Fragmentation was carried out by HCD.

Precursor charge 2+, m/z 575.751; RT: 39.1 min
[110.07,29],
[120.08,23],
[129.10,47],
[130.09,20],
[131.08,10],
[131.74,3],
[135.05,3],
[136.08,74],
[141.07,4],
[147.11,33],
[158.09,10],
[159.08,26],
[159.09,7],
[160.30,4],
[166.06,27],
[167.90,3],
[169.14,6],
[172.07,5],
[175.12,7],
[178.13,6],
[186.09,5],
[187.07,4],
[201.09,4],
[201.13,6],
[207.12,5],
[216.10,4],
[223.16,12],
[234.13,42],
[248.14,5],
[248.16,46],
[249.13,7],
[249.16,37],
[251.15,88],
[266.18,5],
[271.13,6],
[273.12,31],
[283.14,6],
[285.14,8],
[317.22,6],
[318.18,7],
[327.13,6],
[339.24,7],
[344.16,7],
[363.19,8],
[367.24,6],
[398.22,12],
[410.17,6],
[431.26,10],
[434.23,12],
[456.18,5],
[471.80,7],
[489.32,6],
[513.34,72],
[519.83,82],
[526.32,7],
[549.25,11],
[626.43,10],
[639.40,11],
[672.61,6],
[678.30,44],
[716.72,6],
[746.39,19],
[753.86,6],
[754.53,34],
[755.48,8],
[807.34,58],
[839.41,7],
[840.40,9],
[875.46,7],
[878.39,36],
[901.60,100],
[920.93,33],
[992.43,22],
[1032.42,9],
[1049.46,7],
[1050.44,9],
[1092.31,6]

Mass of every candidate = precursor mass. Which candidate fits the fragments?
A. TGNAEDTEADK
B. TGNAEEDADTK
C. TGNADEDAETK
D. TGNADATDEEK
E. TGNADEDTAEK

Answer: B (TGNAEEDADTK). Per candidate, the matched b and y ions number 9 for A, 13 for B, 9 for C, 8 for D and 8 for E.

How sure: firm, 99%
What each peak is:
147.11 y1
248.16 y2
363.19 y3
434.23 y4
549.25 y5
678.30 y6
807.34 y7
878.39 y8
992.43 y9
1049.46 y10
159.08 b2
273.12 b3
344.16 b4
129.10 y1-H2O
130.09 y1-NH3
1032.42 y10-NH3
141.07 b2-H2O
327.13 b4-NH3
456.18 b5-NH3
131.08 a2